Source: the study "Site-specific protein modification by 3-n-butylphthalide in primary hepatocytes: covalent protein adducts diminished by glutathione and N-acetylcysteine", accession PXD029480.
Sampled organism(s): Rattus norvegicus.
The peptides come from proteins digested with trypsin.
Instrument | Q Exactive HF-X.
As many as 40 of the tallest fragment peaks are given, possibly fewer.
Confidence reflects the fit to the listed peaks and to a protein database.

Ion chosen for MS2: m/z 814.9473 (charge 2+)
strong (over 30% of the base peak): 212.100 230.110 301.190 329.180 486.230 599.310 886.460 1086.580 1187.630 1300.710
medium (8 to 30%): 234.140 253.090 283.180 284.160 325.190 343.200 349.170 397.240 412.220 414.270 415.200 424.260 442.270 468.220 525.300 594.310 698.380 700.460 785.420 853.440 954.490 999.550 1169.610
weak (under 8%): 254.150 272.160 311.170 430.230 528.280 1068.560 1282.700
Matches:
  GTAVLTSLTSVLHDSK - 0.99
Modifications: none | Chemical formula: C70H121N19O25 | Precursor error: +1.2 ppm | Intensity explained: 78% | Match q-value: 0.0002 | From protein: Cytochrome P450 2C13, male-specific (Cyp2c13, P20814) | Residues: 384-399 | Precursor neutral mass: 1627.880 Da | Order taken from the database: G1-A3, D14-K16
Fragment matches: 212.100 [b3-18] | 1187.630 [y11] | 486.230 [y4] | 1086.580 [y10] | 1300.710 [y12] | 230.110 [b3] | 329.180 [b4] | 599.310 [y5] | 886.460 [y8] | 999.550 [y9] | 785.420 [y7] | 349.170 [y3] | 414.270 [a5] | 698.380 [y6] | 468.220 [y4-18] | 424.260 [b5-18] | 442.270 [b5] | 594.310 [y11^2] | 1169.610 [y11-18] | 525.300 [b6-18] | 254.150 [internal TAV-18] | 1068.560 [y10-18] | 272.160 [internal TAV] | 1282.700 [y12-18] | 311.170 [b4-18]